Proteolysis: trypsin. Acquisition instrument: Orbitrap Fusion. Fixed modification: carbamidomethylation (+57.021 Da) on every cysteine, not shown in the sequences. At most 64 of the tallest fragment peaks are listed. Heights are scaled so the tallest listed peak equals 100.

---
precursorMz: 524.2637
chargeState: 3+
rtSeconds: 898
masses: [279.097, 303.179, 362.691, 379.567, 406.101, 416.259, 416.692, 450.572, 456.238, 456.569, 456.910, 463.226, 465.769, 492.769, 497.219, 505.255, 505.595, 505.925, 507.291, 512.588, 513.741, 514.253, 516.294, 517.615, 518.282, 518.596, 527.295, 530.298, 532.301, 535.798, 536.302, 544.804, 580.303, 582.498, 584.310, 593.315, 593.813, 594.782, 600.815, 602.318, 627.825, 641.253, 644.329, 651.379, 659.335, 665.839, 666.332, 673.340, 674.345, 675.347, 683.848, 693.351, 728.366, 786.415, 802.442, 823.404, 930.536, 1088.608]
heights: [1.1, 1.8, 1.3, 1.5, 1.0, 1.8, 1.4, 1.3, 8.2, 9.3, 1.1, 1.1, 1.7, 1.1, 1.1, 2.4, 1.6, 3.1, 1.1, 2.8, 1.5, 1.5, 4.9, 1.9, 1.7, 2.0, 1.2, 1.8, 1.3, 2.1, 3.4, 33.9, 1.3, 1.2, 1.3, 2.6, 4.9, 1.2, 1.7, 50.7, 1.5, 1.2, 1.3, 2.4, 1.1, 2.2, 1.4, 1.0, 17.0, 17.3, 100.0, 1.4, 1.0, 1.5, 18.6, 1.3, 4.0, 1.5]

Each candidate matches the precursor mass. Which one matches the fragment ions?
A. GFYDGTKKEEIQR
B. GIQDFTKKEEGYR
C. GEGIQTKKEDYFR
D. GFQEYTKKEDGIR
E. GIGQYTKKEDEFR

A. The b and y ions that match come to 13 for A, 0 for B, 0 for C, 1 for D and 1 for E.

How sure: 0.99
Peak annotations: 303.18 y2, 416.26 y3, 674.35 y5, 802.44 y6, 930.54 y7, 465.77 y7++, 516.29 y8++, 1088.61 y9, 544.80 y9++, 602.32 y10++, 683.85 y11++, 456.24 y11+++, 505.26 y12+++, 641.25 b6, 513.74 b9++, 527.30 y4-H2O, 507.29 y8-H2O++, 535.80 y9-H2O++, 593.32 y10-H2O++, 593.81 y10-NH3++, 518.60 prec-NH3+++, 279.10 int(YD), 456.57 y11+++ 13C